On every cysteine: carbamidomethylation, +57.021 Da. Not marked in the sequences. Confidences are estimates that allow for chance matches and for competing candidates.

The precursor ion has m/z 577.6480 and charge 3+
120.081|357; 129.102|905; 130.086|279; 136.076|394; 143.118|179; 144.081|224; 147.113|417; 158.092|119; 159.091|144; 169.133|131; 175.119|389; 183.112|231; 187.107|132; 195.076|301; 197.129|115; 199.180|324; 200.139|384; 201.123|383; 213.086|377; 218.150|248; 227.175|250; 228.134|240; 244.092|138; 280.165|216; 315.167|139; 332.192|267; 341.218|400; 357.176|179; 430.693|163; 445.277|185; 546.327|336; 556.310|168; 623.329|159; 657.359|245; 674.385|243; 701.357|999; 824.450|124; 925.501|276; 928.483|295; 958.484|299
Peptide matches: {"AKIDQLSSDVQTLNAK": "99%"}
Explained intensity: 47% | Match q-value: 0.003 | Source protein: Major outer membrane lipoprotein Lpp (lpp, P69778) | Stretches of unproven order: A1-K2, I3-Q5, L6-D9
Fragment matches:
y1-18	129.102
y1-17	130.086
y1	147.113
b2-17	183.112
b2	200.139
y2-17	201.123
y2	218.150
internal VQ	228.134
internal DQ	244.092
y3-17	315.167
y3	332.192
internal IDQ	357.176
y4	445.277
y5	546.327
b5	556.310
y6-17	657.359
y6	674.385
b9	958.484

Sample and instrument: The biological source of the sample is Escherichia coli. The protein sample was treated with trypsin for digestion. Fragmentation was carried out by HCD, with Q Exactive as the instrument.